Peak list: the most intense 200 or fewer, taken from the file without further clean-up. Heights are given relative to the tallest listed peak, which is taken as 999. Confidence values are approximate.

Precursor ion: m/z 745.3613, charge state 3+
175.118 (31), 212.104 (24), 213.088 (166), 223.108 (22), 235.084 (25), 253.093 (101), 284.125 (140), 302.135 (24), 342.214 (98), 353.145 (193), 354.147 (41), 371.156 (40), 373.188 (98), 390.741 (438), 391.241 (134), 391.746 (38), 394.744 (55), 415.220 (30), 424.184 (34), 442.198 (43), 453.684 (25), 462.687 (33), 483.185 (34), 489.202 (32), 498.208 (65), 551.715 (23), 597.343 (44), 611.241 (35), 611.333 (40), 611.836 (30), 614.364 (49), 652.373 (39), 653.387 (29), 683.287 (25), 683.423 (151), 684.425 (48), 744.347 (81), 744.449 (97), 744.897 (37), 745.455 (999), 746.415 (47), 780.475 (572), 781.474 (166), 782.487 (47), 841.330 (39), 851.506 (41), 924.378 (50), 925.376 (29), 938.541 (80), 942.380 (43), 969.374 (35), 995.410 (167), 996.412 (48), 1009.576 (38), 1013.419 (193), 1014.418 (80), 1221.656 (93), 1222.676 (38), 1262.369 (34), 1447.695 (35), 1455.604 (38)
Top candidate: DHTEQTETAPDASAPPSVRPK - firm, 99%
PTMs: none; Chemical formula: C93H148N28O36; From protein: (E3-independent) E2 ubiquitin-conjugating enzyme UBE2O (Ube2o, Q6ZPJ3); Protein positions: 1211-1231; Protein's organism: Mus musculus; Order not fixed by the main ion series: D1-H2, T3-E4, T6-E7, P10-D11, P16-K21
Fragment assignments: 683.423 is y6, 342.214 is y6++, 780.475 is y7, 390.741 is y7++, 851.506 is y8, 938.541 is y9, 1009.576 is y10, 1221.656 is y12, 611.333 is y12++, 253.093 is b2, 483.185 is b4, 611.241 is b5, 841.330 is b7, 942.380 is b8, 1013.419 is b9, 235.084 is b2-H2O, 924.378 is b8-H2O, 462.687 is b8-H2O++, 995.410 is b9-H2O, 498.208 is b9-H2O++, 683.287 is b13-H2O++, 213.088 is internal PD, 284.125 is internal APD, 302.135 is internal ETA, 371.156 is internal PDAS, 391.241 is y7++ iso1, 391.746 is y7++ iso2, 611.836 is y12++ iso1, 684.425 is y6 iso1, 781.474 is y7 iso1, 925.376 is b8-H2O iso1, 996.412 is b9-H2O iso1, 1014.418 is b9 iso1

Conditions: Material from Mus musculus was analysed. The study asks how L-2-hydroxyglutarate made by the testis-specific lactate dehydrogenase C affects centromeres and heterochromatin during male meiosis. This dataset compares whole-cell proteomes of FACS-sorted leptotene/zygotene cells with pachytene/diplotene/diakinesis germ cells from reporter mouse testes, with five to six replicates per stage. The proteins were cleaved with trypsin. Data were collected with HCD fragmentation on Q Exactive Plus.